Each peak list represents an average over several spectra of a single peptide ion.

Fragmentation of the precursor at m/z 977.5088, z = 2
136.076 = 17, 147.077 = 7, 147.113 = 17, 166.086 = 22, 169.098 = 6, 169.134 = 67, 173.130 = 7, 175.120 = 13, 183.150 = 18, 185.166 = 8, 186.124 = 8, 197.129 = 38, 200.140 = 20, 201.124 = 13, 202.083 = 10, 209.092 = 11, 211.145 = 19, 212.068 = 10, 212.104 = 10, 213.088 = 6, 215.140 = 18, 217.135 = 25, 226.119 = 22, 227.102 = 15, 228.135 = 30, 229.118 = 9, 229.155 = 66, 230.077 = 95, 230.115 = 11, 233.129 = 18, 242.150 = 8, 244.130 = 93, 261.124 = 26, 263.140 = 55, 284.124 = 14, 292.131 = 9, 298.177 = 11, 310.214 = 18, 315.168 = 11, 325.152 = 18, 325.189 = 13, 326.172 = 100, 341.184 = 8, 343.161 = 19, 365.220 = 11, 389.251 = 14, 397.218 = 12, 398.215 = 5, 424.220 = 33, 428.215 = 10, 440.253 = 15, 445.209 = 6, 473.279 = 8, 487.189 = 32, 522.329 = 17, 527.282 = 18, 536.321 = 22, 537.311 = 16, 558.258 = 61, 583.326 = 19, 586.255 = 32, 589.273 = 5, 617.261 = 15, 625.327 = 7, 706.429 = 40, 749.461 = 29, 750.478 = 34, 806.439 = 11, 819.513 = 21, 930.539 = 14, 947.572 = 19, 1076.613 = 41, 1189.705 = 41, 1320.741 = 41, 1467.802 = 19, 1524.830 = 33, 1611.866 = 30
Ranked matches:
1. DNLSGFMLEQLGLFNKK (very high, 99%)
Modifications: none
Bond coverage: 13 of 16
Order not fixed by the main ion series: D1-N2, G12-L13, N15-K16
Explained peaks: 147.113 y1 | 202.083 a2 | 212.068 b2-H2O | 230.077 b2 | 292.131 internal-SGF | 315.168 a3 | 325.152 b3-H2O | 343.161 b3 | 389.251 y3 | 428.215 internal-EQLG | 536.321 y4 | 617.261 b6-NH3 | 706.429 y6 | 806.439 y14 2+ | 819.513 y7 | 930.539 y8-NH3 | 947.572 y8 | 1076.613 y9 | 1189.705 y10 | 1320.741 y11 | 1467.802 y12 | 1524.830 y13 | 1611.866 y14

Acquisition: Biological source: Escherichia coli. Fragmentation = HCD.